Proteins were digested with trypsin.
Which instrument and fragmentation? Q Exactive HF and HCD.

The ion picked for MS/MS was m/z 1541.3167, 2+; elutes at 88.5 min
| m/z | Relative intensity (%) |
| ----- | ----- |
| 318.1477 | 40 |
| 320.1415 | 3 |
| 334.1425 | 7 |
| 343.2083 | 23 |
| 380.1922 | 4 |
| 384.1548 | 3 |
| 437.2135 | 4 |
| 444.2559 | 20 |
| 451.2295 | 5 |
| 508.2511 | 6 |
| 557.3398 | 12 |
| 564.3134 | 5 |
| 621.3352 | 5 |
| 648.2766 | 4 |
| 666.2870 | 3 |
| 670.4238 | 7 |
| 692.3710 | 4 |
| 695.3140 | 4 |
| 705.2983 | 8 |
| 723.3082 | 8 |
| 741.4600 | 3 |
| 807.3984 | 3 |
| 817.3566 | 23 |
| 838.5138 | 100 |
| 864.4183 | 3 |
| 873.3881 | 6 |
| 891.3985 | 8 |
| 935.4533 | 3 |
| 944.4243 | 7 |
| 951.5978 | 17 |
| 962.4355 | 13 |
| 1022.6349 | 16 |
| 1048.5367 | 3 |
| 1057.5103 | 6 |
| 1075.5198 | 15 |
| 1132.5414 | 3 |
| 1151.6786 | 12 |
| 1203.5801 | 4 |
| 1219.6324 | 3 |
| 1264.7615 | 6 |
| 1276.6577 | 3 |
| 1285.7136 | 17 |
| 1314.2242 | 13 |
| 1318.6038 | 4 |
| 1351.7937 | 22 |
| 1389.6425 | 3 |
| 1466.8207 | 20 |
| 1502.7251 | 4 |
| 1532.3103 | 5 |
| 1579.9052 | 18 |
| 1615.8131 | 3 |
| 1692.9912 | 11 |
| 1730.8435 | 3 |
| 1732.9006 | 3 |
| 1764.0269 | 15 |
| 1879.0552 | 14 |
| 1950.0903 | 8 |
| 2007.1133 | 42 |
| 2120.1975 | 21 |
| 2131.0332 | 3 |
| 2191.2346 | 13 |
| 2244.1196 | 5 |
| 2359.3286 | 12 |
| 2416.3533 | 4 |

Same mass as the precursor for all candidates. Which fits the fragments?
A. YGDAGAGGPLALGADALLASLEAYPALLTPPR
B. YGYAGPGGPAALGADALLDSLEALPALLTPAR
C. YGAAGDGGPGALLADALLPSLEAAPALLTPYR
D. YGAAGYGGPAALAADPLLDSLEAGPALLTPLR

The answer is B. Compare the matched b and y ions: 0 for A, 39 for B, 0 for C and 0 for D.

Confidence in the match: 98%
Identified fragments: y3 = 343.21; int. PGGPA = 380.19; b3 = 384.15; y4 = 444.26; int. PGGPAA = 451.23; y5 = 557.34; b7-H2O = 648.28; b7 = 666.29; y6 = 670.42; a8 = 695.31; b8-H2O = 705.30; b8 = 723.31; y7 = 741.46; y8 = 838.51; b10-H2O = 873.39; b10 = 891.40; b11-H2O = 944.42; y9 = 951.60; b11 = 962.44; y10 = 1022.63; b12-H2O = 1057.51; b12 = 1075.52; b13 = 1132.54; y11 = 1151.68; b14 = 1203.58; y12 = 1264.76; y27++ = 1285.71; y28++ = 1314.22; b15 = 1318.60; y13 = 1351.79; b16 = 1389.64; y14 = 1466.82; b17 = 1502.73; p-H2O++ = 1532.31; y15 = 1579.91; b18 = 1615.81; y16 = 1692.99; b19 = 1730.84; y17 = 1764.03; y18 = 1879.06; y19 = 1950.09; y20 = 2007.11; y21 = 2120.20; b23 = 2131.03; y22 = 2191.23; b24 = 2244.12; y24 = 2359.33; y25 = 2416.35